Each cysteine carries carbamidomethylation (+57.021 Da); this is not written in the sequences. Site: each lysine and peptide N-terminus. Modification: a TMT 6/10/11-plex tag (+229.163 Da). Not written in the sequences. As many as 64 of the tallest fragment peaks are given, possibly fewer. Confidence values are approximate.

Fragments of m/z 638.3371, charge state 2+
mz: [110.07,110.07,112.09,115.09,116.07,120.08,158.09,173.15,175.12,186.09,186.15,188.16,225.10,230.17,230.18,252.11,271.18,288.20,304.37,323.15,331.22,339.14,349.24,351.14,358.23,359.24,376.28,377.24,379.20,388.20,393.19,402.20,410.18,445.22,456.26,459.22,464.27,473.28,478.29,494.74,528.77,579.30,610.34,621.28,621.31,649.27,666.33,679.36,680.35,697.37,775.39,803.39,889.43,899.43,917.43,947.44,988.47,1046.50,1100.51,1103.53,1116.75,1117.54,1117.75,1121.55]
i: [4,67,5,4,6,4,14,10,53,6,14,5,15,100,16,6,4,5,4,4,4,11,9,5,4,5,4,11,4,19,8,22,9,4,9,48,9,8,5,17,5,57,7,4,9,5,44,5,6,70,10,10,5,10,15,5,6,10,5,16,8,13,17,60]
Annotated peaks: y1 +R = 175.12, y2 +L = 288.20, y3 +A = 359.24, y4 +N = 473.28, y5 +H = 610.34, y6 +S = 697.37, y8 +SD = 899.43, b1 +F = 377.24, b2 +S = 464.27, b3 +D = 579.30, b4 +S = 666.33, b5 +H = 803.39, b5²⁺ = 402.20, b6 +N = 917.43, b6²⁺ = 459.22, b7 +A = 988.47, b7²⁺ = 494.74, y1-NH3 = 158.09, y2-NH3 = 271.18, y4-NH3 = 456.26, y6-H2O = 679.36, y6-NH3 = 680.35, b5-H2O²⁺ = 393.19, a1 = 349.24, a5 = 775.39, a6 = 889.43, NA internal = 186.09, SH internal = 225.10, HN internal = 252.11, HNA internal = 323.15, SHN internal = 339.14, SHNA internal = 410.18, imm(H) = 110.07, imm(R-NH3) = 112.09, imm(F) = 120.08, tag ion = 230.17
Peptide call: FSDSHNALR (0.99)
Molecular formula: C52[13C]4H87N16[15N]O17; Precursor mass error: +2.0 ppm; Share of listed intensity explained: 72%; Protein: Nuclear pore membrane glycoprotein 210 (NUP210, Q8TEM1)

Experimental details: The sample under study is from Homo sapiens. Sample details: run type: fraction series; material: cells; fraction: 7. Peptides were produced with trypsin as the protease. Fragmentation was carried out by HCD, with Q Exactive HF as the instrument.